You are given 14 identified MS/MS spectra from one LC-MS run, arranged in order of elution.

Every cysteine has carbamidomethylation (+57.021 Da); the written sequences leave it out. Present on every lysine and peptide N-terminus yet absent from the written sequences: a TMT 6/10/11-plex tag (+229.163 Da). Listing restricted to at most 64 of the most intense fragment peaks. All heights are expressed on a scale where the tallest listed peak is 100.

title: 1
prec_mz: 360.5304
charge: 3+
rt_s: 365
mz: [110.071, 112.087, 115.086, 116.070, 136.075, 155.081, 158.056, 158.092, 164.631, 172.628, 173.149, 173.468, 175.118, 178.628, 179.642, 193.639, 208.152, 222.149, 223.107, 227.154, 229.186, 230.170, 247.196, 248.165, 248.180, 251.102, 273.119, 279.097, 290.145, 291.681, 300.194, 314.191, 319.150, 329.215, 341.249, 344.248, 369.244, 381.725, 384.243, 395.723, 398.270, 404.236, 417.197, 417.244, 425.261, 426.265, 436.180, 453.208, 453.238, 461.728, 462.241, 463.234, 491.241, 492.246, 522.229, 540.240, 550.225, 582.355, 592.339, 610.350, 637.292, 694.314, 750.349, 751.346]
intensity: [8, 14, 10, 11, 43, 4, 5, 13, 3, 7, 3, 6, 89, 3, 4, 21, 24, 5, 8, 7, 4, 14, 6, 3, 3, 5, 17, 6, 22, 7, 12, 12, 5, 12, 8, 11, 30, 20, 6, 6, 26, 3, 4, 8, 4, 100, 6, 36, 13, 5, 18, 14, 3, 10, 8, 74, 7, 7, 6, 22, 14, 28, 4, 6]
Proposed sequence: RGPSYDR
How sure: 99%
Alternatives: -
Molecular formula: C43[13C]4H75N14[15N]O14
Bond coverage: 6 of 6
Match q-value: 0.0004
Protein match: RRM domain-containing protein (CTHT_0062190, G0SE27)
Assigned peaks: 175.118 y1 | 290.145 y2 | 453.208 y3 | 540.240 y4 | 637.292 y5 | 319.150 y5^2 | 694.314 y6 | 193.639 b1^2 | 222.149 b2^2 | 314.191 b4^2 | 395.723 b5^2 | 453.238 b6^2 | 158.092 y1-NH3 | 273.119 y2-NH3 | 436.180 y3-NH3 | 522.229 y4-H2O | 426.265 b2-NH3 | 610.350 b4-NH3 | 155.081 GP internal | 223.107 SY-CO internal | 251.102 SY internal | 279.097 YD internal | 112.087 Imm-R-NH3 | 136.075 Imm-Y | 230.170 tag ion

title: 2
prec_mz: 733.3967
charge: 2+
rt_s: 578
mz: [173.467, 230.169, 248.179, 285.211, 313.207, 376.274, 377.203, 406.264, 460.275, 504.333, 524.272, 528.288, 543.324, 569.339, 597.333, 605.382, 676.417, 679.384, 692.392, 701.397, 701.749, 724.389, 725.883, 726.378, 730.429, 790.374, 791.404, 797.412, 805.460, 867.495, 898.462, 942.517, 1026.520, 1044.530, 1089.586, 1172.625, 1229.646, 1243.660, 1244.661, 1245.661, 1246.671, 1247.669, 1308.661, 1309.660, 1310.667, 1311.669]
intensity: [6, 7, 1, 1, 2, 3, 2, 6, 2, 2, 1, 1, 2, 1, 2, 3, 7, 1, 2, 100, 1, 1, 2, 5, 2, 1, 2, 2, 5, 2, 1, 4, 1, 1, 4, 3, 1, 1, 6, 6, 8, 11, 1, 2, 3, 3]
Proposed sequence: M[+15.9949]FHEATQK
How sure: 90%
Alternatives: -
Molecular formula: C59[13C]8H106N14[15N]2O18S
Bond coverage: 7 of 7
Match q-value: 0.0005
Protein match: C-1-tetrahydrofolate synthase, cytoplasmic (CTHT_0045900, G0S9H4)
Assigned peaks: 376.274 y1 | 504.333 y2 | 605.382 y3 | 676.417 y4 | 805.460 y5 | 942.517 y6 | 1089.586 y7 | 377.203 b1 | 524.272 b2 | 790.374 b4 | 460.275 b2-CH4SO | 597.333 b3-CH4SO | 726.378 b4-CH4SO | 797.412 b5-CH4SO | 898.462 b6-CH4SO | 1026.520 b7-CH4SO | 701.397 precursor-CH4SO^2 | 724.389 precursor-H2O^2 | 230.169 tag ion

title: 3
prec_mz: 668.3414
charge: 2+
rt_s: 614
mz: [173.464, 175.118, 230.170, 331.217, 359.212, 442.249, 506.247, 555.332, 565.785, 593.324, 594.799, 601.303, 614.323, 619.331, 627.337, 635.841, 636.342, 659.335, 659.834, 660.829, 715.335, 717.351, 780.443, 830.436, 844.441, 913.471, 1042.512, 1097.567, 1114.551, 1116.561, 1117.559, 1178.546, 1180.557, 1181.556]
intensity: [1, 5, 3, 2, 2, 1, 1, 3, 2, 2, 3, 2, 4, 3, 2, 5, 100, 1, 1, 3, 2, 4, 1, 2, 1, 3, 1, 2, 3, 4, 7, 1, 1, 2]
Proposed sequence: EM[+15.9949]LPQSTER
How sure: 90%
Alternatives: -
Molecular formula: C52[13C]4H95N14[15N]O20S
Bond coverage: 5 of 8
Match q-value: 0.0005
Protein match: K Homology domain-containing protein (CTHT_0025510, G0S5Z9)
Assigned peaks: 175.118 y1 | 717.351 y6 | 830.436 y7 | 359.212 b1 | 506.247 b2 | 619.331 b3 | 844.441 b5 | 442.249 b2-CH4SO | 555.332 b3-CH4SO | 780.443 b5-CH4SO | 913.471 b6-H2O | 1097.567 b8-CH4SO | 331.217 a1 | 636.342 precursor-CH4SO^2 | 659.335 precursor-H2O^2 | 230.170 tag ion | 659.834 precursor-H2O^2 isotope

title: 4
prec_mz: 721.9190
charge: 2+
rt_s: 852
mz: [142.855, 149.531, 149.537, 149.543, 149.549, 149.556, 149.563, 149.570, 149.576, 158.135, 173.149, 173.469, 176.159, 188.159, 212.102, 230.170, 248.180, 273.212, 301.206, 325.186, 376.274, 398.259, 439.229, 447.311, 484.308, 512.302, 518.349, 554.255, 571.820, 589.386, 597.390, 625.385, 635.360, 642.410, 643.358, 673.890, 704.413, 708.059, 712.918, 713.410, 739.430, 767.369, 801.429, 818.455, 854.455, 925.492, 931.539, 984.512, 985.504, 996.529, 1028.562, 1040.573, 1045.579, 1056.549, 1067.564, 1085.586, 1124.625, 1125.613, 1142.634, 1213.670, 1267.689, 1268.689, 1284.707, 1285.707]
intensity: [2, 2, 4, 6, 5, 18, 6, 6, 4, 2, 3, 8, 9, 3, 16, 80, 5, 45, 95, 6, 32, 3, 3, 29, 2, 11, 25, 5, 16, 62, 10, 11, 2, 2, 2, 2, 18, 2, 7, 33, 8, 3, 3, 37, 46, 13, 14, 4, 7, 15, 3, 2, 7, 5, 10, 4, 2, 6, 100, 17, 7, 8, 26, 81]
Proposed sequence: APNINDAAAK
How sure: 99%
Alternatives: -
Molecular formula: C57[13C]8H109N15[15N]2O19
Bond coverage: 9 of 9
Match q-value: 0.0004
Protein match: Putative pyridoxal phosphate binding protein (CTHT_0003130, G0RZJ0)
Assigned peaks: 376.274 y1 | 447.311 y2 | 518.349 y3 | 589.386 y4 | 704.413 y5 | 818.455 y6 | 931.539 y7 | 1045.579 y8 | 1142.634 y9 | 571.820 y9^2 | 301.206 b1 | 398.259 b2 | 512.302 b3 | 625.385 b4 | 739.430 b5 | 854.455 b6 | 925.492 b7 | 996.529 b8 | 1067.564 b9 | 801.429 y6-NH3 | 1028.562 y8-NH3 | 1124.625 y9-H2O | 1125.613 y9-NH3 | 273.212 a1 | 484.308 a3 | 597.390 a4 | 712.918 precursor-H2O^2 | 713.410 precursor-NH3^2 | 212.102 PN internal | 325.186 PNI internal | 439.229 PNIN internal | 554.255 PNIND internal | 230.170 tag ion

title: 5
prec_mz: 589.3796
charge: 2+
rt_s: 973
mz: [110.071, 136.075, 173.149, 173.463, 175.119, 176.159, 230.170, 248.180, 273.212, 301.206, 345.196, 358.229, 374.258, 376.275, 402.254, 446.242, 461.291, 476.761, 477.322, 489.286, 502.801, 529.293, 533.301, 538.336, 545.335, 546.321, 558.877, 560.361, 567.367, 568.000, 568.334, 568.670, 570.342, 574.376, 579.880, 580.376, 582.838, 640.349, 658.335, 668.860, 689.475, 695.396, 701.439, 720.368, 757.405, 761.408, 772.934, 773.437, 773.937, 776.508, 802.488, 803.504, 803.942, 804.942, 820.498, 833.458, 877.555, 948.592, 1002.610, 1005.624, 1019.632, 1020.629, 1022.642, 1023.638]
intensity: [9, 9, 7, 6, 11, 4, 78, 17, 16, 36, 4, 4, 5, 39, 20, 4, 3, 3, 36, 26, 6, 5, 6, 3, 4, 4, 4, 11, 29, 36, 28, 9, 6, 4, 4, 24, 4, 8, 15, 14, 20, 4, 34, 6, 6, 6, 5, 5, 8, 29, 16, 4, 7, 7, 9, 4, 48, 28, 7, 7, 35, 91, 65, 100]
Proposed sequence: ATSVLTK
How sure: 95%
Alternatives: -
Molecular formula: C47[13C]8H98N10[15N]2O15
Bond coverage: 5 of 6
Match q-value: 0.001
Protein match: EKC/KEOPS complex subunit BUD32 (CTHT_0051010, G0SD98)
Assigned peaks: 376.275 y1 | 477.322 y2 | 689.475 y4 | 776.508 y5 | 877.555 y6 | 301.206 b1 | 402.254 b2 | 489.286 b3 | 701.439 b5 | 802.488 b6 | 570.342 b4-H2O | 273.212 a1 | 374.258 a2 | 461.291 a3 | 580.376 precursor-H2O^2 | 230.170 tag ion

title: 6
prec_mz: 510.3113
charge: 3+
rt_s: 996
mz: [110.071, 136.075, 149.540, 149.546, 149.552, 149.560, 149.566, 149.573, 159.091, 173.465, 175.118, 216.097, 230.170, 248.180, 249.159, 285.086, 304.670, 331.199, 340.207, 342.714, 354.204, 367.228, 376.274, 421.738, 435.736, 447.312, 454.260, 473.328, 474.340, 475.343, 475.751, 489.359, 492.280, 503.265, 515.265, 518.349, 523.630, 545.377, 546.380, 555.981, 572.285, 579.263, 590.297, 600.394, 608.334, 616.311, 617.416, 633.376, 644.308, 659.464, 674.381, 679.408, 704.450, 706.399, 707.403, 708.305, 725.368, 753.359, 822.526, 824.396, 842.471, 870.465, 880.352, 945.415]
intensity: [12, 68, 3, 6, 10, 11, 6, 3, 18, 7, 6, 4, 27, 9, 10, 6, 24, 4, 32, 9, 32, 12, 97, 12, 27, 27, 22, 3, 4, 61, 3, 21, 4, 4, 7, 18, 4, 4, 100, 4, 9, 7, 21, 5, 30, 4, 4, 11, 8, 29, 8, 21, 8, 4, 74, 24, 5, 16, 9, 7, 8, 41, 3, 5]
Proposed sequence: HSPGVYIAVK
How sure: 99%
Alternatives: -
Molecular formula: C66[13C]8H119N15[15N]2O17
Bond coverage: 8 of 9
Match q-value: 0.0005
Protein match: Putative mitochondrial chaperone protein (CTHT_0056430, G0SC96)
Assigned peaks: 376.274 y1 | 475.343 y2 | 546.380 y3 | 659.464 y4 | 822.526 y5 | 367.228 b1 | 454.260 b2 | 608.334 b4 | 304.670 b4^2 | 707.403 b5 | 354.204 b5^2 | 870.465 b6 | 435.736 b6^2 | 492.280 b7^2 | 679.408 a5 | 842.471 a6 | 110.071 Imm-H | 136.075 Imm-Y | 230.170 tag ion
Apparently also in the isolation window: SDASYASQLK, charge 3, m/z 509.95; its peaks: 489.359 y2 | 503.265 b3 | 590.297 b4 | 617.416 y3 | 704.450 y4 | 753.359 b5 | 824.396 b6

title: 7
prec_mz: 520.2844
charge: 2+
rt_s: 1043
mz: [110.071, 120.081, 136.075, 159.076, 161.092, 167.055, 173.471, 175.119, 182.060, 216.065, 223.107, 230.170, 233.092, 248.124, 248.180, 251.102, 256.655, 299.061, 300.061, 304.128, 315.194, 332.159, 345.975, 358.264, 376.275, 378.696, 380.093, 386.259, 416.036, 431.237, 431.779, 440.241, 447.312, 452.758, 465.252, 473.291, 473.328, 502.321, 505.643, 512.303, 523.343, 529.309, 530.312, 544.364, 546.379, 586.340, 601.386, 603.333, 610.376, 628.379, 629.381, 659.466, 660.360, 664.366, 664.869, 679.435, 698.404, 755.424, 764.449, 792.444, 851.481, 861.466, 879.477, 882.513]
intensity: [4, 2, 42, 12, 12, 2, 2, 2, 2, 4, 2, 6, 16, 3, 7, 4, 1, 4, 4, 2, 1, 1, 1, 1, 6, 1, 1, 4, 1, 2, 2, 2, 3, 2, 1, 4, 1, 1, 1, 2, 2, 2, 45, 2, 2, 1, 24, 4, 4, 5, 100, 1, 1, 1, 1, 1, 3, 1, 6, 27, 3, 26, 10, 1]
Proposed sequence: GVSGVYSAA
How sure: 99%
Alternatives: -
Molecular formula: C43[13C]4H75N10[15N]O15
Bond coverage: 6 of 8
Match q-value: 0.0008
Protein match: Mitochondrial protein (CTHT_0016250, G0S276)
Assigned peaks: 161.092 y2 | 248.124 y3 | 386.259 b2 | 473.291 b3 | 530.312 b4 | 629.381 b5 | 792.444 b6 | 879.477 b7 | 512.303 b4-H2O | 861.466 b7-H2O | 358.264 a2 | 502.321 a4 | 601.386 a5 | 764.449 a6 | 851.481 a7 | 159.076 SA internal | 223.107 YS-CO internal | 233.092 YS-H2O internal | 251.102 YS internal | 136.075 Imm-Y | 230.170 tag ion

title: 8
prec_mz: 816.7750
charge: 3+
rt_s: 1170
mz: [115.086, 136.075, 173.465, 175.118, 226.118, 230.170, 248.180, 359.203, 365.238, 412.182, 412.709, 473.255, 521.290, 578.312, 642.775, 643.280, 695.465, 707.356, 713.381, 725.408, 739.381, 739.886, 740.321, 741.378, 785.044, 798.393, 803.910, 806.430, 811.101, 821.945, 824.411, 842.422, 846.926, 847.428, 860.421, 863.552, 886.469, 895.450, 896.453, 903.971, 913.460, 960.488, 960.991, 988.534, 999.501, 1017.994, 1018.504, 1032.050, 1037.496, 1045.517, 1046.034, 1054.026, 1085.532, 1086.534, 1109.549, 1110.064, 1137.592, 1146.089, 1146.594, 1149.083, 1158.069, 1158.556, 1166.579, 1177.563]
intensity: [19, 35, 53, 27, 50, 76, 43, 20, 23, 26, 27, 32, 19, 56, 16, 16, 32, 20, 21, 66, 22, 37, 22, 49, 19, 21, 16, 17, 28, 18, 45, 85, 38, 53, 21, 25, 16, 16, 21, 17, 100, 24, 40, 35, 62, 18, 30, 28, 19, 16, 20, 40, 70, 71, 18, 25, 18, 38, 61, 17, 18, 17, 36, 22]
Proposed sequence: QDSFVSAGAKPISMANPNR
How sure: 90%
Alternatives: -
Molecular formula: C100[13C]8H176N28[15N]2O32S
Bond coverage: 7 of 18
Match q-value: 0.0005
Protein match: Zinc finger domain-containing protein (CTHT_0058170, G0SCR6)
Assigned peaks: 175.118 y1 | 999.501 y9 | 821.945 y14^2 | 988.534 y17^2 | 1046.034 y18^2 | 473.255 b2 | 707.356 b4 | 806.430 b5 | 725.408 b10^2 | 1032.050 b16^2 | 1137.592 b18^2 | 811.101 precursor-NH3^3 | 230.170 tag ion

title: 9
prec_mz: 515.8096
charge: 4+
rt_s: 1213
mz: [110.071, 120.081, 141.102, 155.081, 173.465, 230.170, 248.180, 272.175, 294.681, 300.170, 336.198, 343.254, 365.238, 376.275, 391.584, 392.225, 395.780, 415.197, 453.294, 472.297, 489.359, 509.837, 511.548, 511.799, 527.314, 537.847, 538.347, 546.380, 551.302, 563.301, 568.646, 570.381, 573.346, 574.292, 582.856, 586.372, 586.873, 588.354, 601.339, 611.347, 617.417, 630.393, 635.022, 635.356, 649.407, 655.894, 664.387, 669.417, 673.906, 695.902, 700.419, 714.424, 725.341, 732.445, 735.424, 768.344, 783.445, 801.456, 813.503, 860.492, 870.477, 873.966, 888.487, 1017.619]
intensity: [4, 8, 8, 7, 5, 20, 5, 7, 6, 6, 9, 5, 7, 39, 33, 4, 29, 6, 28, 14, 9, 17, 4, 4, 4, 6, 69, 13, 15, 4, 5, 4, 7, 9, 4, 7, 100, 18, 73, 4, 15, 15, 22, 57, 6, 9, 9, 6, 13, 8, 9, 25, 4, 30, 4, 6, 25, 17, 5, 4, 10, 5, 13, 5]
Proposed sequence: LEEISSPGLDGKK
How sure: 99%
Alternatives: -
Molecular formula: C83[13C]12H161N18[15N]3O28
Bond coverage: 11 of 12
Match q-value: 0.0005
Protein match: Ribonucleoside-diphosphate reductase (CTHT_0007080, G0RYL1)
Assigned peaks: 376.275 y1 | 395.780 y3^2 | 453.294 y4^2 | 509.837 y5^2 | 538.347 y6^2 | 586.873 y7^2 | 391.584 y7^3 | 630.393 y8^2 | 673.906 y9^2 | 343.254 b1 | 472.297 b2 | 601.339 b3 | 714.424 b4 | 801.456 b5 | 888.487 b6 | 783.445 b5-H2O | 870.477 b6-H2O | 573.346 a3 | 860.492 a6 | 155.081 PG internal | 230.170 tag ion

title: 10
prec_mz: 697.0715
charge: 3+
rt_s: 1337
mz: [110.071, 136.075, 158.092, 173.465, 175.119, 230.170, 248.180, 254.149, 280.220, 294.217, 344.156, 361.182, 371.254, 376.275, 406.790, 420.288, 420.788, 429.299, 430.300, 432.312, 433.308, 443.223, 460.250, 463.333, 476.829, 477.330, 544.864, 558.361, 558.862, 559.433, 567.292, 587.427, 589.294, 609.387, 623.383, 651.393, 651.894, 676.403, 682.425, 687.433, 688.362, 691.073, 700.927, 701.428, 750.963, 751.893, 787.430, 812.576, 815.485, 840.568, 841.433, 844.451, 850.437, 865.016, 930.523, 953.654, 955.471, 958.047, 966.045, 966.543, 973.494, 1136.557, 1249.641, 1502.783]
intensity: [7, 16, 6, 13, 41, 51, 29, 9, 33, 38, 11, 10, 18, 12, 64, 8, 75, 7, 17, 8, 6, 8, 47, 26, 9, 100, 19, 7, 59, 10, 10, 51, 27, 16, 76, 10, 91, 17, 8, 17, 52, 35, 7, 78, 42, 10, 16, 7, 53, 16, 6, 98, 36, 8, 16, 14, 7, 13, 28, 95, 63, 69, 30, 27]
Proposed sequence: KPGVLYEGVVEVGER
How sure: 99%
Alternatives: -
Molecular formula: C89[13C]8H159N21[15N]2O27
Bond coverage: 12 of 14
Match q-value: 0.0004
Protein match: Putative oxysterol binding protein (CTHT_0051110, G0SDA8)
Assigned peaks: 175.119 y1 | 361.182 y3 | 460.250 y4 | 589.294 y5 | 688.362 y6 | 787.430 y7 | 844.451 y8 | 973.494 y9 | 1136.557 y10 | 1249.641 y11 | 1502.783 y14 | 751.893 y14^2 | 587.427 b1 | 294.217 b1^2 | 371.254 b3^2 | 840.568 b4 | 420.788 b4^2 | 953.654 b5 | 477.330 b5^2 | 558.862 b6^2 | 623.383 b7^2 | 651.894 b8^2 | 701.428 b9^2 | 750.963 b10^2 | 815.485 b11^2 | 865.016 b12^2 | 958.047 b14^2 | 158.092 y1-NH3 | 344.156 y3-NH3 | 443.223 y4-NH3 | 559.433 a1 | 812.576 a4 | 691.073 precursor-H2O^3 | 254.149 PGV internal | 136.075 Imm-Y | 230.170 tag ion

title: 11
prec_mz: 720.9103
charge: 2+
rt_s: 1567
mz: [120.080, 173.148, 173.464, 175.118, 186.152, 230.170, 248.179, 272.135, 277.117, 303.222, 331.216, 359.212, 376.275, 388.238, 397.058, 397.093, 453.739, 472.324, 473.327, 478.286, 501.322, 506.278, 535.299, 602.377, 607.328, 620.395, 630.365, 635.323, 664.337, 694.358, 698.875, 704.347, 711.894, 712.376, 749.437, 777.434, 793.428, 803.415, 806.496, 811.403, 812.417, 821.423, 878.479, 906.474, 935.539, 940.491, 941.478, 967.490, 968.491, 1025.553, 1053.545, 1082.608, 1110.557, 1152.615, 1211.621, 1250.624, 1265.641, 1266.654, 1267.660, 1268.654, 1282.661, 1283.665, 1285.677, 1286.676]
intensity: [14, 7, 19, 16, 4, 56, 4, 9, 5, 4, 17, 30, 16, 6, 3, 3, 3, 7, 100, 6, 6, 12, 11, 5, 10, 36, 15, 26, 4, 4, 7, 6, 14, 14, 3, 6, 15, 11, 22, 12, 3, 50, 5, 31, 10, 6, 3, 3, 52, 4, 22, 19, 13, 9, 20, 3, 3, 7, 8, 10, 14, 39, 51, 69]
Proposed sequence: EFESVFPK
How sure: 99%
Alternatives: -
Molecular formula: C63[13C]8H107N11[15N]2O18
Bond coverage: 6 of 7
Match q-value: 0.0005
Protein match: Putative farnesyl pyrophosphate protein (CTHT_0028580, G0S7R8)
Assigned peaks: 376.275 y1 | 473.327 y2 | 620.395 y3 | 806.496 y5 | 935.539 y6 | 1082.608 y7 | 359.212 b1 | 506.278 b2 | 635.323 b3 | 821.423 b5 | 968.491 b6 | 704.347 b4-H2O | 803.415 b5-H2O | 331.216 a1 | 478.286 a2 | 607.328 a3 | 793.428 a5 | 940.491 a6 | 277.117 FE internal | 120.080 Imm-F | 230.170 tag ion
Apparently also in the isolation window: TGIEFEFVNR, charge 2, m/z 720.89; its peaks: 175.118 y1 | 388.238 b2 | 501.322 b3 | 535.299 y4 | 630.365 b4 | 664.337 y5 | 777.434 b5 | 811.403 y6 | 906.474 b6 | 1053.545 b7 | 1110.557 y9 | 1152.615 b8 | 1266.654 b9

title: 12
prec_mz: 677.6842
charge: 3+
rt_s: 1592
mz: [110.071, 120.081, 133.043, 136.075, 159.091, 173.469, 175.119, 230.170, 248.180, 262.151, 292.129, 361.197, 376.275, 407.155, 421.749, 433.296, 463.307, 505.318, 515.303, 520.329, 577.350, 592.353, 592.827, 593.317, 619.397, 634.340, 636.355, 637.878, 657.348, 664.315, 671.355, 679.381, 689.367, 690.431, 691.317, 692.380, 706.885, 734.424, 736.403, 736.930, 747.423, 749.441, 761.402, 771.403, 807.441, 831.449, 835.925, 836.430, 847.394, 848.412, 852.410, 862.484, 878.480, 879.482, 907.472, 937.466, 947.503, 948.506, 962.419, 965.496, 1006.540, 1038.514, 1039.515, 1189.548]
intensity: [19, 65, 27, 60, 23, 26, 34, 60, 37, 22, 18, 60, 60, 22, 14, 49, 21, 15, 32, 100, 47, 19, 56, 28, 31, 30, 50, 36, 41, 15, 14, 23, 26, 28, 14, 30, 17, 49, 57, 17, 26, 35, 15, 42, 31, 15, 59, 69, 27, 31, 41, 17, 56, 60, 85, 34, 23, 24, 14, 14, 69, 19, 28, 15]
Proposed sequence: VDRLEGGLDEVEEWR
How sure: 99%
Alternatives: -
Molecular formula: C85[13C]4H140N23[15N]O30
Bond coverage: 8 of 14
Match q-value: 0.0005
Protein match: Leucine carboxyl methyltransferase 1 (CTHT_0034300, G0S661)
Assigned peaks: 175.119 y1 | 361.197 y2 | 847.394 y6 | 962.419 y7 | 1189.548 y10 | 421.749 b5^2 | 592.827 b9^2 | 657.348 b10^2 | 706.885 b11^2 | 771.403 b12^2 | 835.925 b13^2 | 159.091 Imm-W | 230.170 tag ion | 836.430 b13^2 isotope
Apparently also in the isolation window: AATYIECIAAGSSEK, charge 3, m/z 677.03; its peaks: 376.275 y1 | 505.318 y2 | 592.353 y3 | 636.355 b4 | 679.381 y4 | 736.403 y5 | 749.441 b5 | 807.441 y6 | 878.480 b6 | 1038.514 b7

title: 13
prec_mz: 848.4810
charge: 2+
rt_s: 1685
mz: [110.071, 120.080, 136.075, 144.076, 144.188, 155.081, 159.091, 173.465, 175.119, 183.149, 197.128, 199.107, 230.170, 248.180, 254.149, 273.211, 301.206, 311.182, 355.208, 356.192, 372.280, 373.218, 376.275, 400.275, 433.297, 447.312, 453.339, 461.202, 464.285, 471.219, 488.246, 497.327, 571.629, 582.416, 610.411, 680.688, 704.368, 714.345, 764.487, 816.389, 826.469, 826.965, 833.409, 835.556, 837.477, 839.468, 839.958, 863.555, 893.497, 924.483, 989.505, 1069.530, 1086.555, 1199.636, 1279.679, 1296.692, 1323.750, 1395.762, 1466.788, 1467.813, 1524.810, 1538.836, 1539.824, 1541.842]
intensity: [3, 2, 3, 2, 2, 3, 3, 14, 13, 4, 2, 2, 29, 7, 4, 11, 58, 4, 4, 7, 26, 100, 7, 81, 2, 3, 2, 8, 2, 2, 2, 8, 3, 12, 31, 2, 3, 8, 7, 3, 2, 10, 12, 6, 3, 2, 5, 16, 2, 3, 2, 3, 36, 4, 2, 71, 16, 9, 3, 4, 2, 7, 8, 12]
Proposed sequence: AVPIPGVPTFDPTR
How sure: 99%
Alternatives: -
Molecular formula: C76[13C]4H127N18[15N]O21
Bond coverage: 10 of 13
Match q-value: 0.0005
Protein match: Uncharacterized protein (CTHT_0073170, G0SHS2)
Assigned peaks: 175.119 y1 | 373.218 y3 | 488.246 y4 | 833.409 y7 | 989.505 y9 | 1086.555 y10 | 1199.636 y11 | 1296.692 y12 | 1395.762 y13 | 301.206 b1 | 400.275 b2 | 497.327 b3 | 610.411 b4 | 764.487 b6 | 863.555 b7 | 1323.750 b11 | 355.208 y3-H2O | 356.192 y3-NH3 | 471.219 y4-NH3 | 816.389 y7-NH3 | 1069.530 y10-NH3 | 273.211 a1 | 372.280 a2 | 582.416 a4 | 835.556 a7 | 155.081 PG internal | 197.128 VP internal | 199.107 PT internal | 254.149 PGV internal | 461.202 PTFD internal | 464.285 PIPGV internal | 120.080 Imm-F | 230.170 tag ion

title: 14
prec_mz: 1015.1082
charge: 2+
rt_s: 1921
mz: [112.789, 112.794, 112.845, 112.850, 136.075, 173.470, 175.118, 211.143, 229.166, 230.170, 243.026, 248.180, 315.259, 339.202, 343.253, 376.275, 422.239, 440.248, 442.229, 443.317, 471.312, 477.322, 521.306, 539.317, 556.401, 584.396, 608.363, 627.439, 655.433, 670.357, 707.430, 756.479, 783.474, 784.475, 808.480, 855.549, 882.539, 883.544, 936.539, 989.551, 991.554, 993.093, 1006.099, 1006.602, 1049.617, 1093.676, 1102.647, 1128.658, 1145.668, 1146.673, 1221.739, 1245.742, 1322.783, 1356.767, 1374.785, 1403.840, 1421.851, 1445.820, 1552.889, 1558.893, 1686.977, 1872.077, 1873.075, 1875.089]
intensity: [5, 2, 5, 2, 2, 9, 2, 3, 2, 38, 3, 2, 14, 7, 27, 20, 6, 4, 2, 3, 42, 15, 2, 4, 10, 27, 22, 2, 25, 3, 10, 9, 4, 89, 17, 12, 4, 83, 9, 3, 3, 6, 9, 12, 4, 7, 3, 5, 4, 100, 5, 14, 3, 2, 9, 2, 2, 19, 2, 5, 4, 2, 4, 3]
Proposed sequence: IQIAEVPLQTVMTK
How sure: 99%
Alternatives: -
Molecular formula: C86[13C]8H163N19[15N]2O25S
Bond coverage: 13 of 13
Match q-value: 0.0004
Protein match: Prohibitin-like protein (CTHT_0006590, G0RYG3)
Assigned peaks: 376.275 y1 | 477.322 y2 | 608.363 y3 | 707.430 y4 | 808.480 y5 | 936.539 y6 | 1049.617 y7 | 1146.673 y8 | 1245.742 y9 | 1374.785 y10 | 1445.820 y11 | 1558.893 y12 | 1686.977 y13 | 343.253 b1 | 471.312 b2 | 584.396 b3 | 655.433 b4 | 784.475 b5 | 883.544 b6 | 1093.676 b8 | 1221.739 b9 | 1322.783 b10 | 1421.851 b11 | 1552.889 b12 | 1128.658 y8-H2O | 1356.767 y10-H2O | 1403.840 b11-H2O | 315.259 a1 | 443.317 a2 | 556.401 a3 | 627.439 a4 | 756.479 a5 | 855.549 a6 | 1006.099 precursor-H2O^2 | 1006.602 precursor-NH3^2 | 211.143 PL internal | 339.202 PLQ internal | 440.248 PLQT internal | 442.229 QIAE internal | 539.317 PLQTV internal | 670.357 PLQTVM internal | 230.170 tag ion

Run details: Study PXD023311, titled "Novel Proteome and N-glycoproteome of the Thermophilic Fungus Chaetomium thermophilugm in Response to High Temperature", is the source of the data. Biological source: Thermochaetoides thermophila. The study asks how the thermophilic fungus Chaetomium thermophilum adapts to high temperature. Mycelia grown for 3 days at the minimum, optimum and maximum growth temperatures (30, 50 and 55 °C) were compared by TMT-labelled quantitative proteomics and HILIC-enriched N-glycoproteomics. Peptides were generated by digestion with trypsin. How were the spectra acquired? On Q Exactive Plus, using HCD.